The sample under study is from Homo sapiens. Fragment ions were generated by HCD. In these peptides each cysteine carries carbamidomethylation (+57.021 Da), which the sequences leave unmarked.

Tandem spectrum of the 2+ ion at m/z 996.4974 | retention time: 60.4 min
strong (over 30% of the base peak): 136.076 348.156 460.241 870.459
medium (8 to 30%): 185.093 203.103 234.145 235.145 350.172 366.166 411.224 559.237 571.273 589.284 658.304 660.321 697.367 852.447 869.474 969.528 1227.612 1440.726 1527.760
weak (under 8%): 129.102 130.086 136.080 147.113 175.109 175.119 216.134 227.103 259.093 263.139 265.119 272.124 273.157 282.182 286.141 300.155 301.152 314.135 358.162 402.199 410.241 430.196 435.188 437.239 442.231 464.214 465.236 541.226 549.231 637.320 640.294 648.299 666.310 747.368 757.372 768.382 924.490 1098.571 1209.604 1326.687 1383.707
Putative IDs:
- TTYVSGGVEEVPLAQ[+0.9840]PESK: high, 99%
Molecular formula: C87H138N20O33 | Mass error: +3.4 ppm | Share of listed intensity explained: 85% | Bond coverage: 15 of 18 | From protein: Collagen alpha-3(VI) chain (COL6A3, P12111) | Residues: 817-835 | Species: Homo sapiens | Order not shown by the fragments: P12-L13, P16-E17
Matched peaks: 147.11 y(1); 234.15 y(2); 460.24 y(4); 589.28 y(5); 660.32 y(6); 870.46 y(8); 969.53 y(9); 1098.57 y(10); 1227.61 y(11); 1326.69 y(12); 1383.71 y(13); 1440.73 y(14); 1527.76 y(15); 203.10 b(2); 366.17 b(3); 465.24 b(4); 666.31 b(7); 129.10 y(1)-18; 130.09 y(1)-17; 216.13 y(2)-18; 442.23 y(4)-18; 571.27 y(5)-18; 852.45 y(8)-18; 1209.60 y(11)-18; 185.09 b(2)-18; 348.16 b(3)-18; 648.30 b(7)-18; 747.37 b(8)-18; 175.11 a(2); 437.24 a(4); 227.10 int Q[+0.9840]P; 235.15 int YV-28; 259.09 int EE; 263.14 int YV; 265.12 int TY; 282.18 int PLA; 286.14 int GVE; 301.15 int VSGG; 314.14 int PES; 350.17 int YVS; 358.16 int VEE; 411.22 int PLAQ[+0.9840]; 637.32 int PLAQ[+0.9840]PE; 136.08 imm Y